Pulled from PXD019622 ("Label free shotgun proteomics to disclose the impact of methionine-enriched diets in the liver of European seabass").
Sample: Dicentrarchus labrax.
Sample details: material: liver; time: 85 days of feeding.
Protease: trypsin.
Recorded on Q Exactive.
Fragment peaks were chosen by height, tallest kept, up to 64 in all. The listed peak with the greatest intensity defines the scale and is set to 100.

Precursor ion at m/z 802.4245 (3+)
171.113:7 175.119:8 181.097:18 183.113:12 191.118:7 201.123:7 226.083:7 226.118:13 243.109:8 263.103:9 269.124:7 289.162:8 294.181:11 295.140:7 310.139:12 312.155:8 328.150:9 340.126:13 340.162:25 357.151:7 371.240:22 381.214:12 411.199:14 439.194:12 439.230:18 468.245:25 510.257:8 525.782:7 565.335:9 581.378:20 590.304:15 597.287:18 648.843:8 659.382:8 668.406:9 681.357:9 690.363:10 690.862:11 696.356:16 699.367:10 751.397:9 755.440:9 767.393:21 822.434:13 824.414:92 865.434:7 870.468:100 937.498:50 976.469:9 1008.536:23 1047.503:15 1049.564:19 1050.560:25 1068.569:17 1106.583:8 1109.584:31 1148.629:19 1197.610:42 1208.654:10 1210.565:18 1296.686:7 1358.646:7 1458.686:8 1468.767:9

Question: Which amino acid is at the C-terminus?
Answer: That is lysine (K).

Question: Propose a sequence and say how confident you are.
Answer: RLTPLSSDPTEVTAIGAVESSFK
Probability: 0.99

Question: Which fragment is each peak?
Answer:
  171.113 internal-IG
  183.113 internal-LS-18
  201.123 internal-LS
  294.181 y2
  310.139 internal-PTE-18
  328.150 internal-PTE
  371.240 b3
  381.214 y3
  468.245 y4
  525.782 b10-18^2
  581.378 b5
  590.304 b11-18^2
  597.287 y5
  648.843 b12^2
  668.406 b6
  690.363 b13-18^2
  690.862 b13-18^2 isotope
  696.356 y6
  699.367 b13^2
  755.440 b7
  767.393 y7
  824.414 y8
  870.468 b8
  937.498 y9
  1008.536 y10
  1050.560 b10-18
  1068.569 b10
  1109.584 y11
  1197.610 b11
  1208.654 y12
  1296.686 b12
  1468.767 b14

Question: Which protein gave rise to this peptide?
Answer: Pyruvate kinase (pklr, A0A8C4E580), residues 515 to 537.

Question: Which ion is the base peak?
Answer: Peak m/z 870.468 -> b8: the first 8 residues (RLTPLSSD), charge 1+.

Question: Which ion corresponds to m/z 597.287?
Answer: m/z 597.287 is labelled y5, which refers to the last 5 residues (ESSFK), charge 1+.

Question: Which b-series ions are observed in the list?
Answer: b3, b5, b6, b7, b8, b10, b11, b12, b13 and b14.